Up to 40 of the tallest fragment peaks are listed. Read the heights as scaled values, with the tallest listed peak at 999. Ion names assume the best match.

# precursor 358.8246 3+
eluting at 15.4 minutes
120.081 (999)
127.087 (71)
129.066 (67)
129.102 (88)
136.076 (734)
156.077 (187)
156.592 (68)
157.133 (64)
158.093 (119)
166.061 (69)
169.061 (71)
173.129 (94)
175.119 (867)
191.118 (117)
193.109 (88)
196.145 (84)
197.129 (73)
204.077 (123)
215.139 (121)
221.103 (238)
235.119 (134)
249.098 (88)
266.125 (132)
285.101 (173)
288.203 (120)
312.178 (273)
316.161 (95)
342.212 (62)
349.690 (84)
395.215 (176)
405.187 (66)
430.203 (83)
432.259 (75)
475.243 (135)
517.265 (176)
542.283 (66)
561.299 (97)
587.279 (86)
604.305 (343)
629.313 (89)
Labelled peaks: 120.08 [immonium F]; 156.59 [y2 2+]; 158.09 [y1-NH3]; 175.12 [y1]; 221.10 [b2-CH4SO]; 285.10 [b2]; 312.18 [y2]; 395.22 [y3-CH4SO]; 405.19 [b4-CH4SO]; 542.28 [y4-CH4SO]; 629.31 [y5-CH4SO]
Proposed peptides:
#1 HM(+15.99)PSFM(+15.99)HR, probability 90%
Molecular formula: C45H67N15O12S2; Calculated mass: 1073.4535 Da; Explained intensity: 45%; Bond coverage: 3 of 7; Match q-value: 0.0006; Protein match: NAD+ dependent glutamate dehydrogenase (PTSG_03508, F2U5T7); Protein's organism: Salpingoeca rosetta; Neutral mass: 1073.452 Da

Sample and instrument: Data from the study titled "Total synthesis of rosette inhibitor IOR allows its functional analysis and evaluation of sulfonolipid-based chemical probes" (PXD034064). Digestion: trypsin.